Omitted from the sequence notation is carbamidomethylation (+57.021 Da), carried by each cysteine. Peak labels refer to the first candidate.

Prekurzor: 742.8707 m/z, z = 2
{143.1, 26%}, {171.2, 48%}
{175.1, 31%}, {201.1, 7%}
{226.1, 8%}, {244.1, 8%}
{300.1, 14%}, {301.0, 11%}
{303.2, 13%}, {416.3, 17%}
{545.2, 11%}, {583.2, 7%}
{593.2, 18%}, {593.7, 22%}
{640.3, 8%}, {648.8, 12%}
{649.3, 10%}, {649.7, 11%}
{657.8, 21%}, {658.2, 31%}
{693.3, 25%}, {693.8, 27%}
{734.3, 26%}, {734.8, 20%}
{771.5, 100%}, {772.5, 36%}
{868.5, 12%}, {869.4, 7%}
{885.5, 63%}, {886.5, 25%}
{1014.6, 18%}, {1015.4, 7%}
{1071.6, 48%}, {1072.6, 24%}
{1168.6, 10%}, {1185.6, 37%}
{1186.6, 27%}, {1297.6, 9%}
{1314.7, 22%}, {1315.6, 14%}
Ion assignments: y6 at 771.5; y7 at 885.5; b2 at 171.2; y9 at 1071.6; y10 at 1185.6; y6 isotope at 772.5; y1 at 175.1; y11^2 at 658.2; y10 isotope at 1186.6; a2 at 143.1; y12^2 at 693.3; y7 isotope at 886.5; y9 isotope at 1072.6; y11 at 1314.7; y10^2 at 593.2; y8 at 1014.6; y3 at 416.3; y11 isotope at 1315.6; b3 at 300.1; y2 at 303.2; y7-NH3 at 868.5; y4 at 545.2; y10-NH3 at 1168.6; y11-NH3 at 1297.6; b6-NH3 at 583.2; y7-NH3 isotope at 869.4; y8 isotope at 1015.4
ID: VAENGENPEELKR (99%)
Formula: C61H101N19O24; Monoisotopic mass: 1483.7267 Da; Intensity explained: 78%; Backbone bonds with an ion: 11 of 12; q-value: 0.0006; Order taken from the database: P8-E9

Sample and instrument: Species sampled: Arabidopsis thaliana. Peptides were generated by digestion with trypsin. Data acquired on Orbitrap Fusion. The fragment scans are low resolution (about ±0.5 m/z).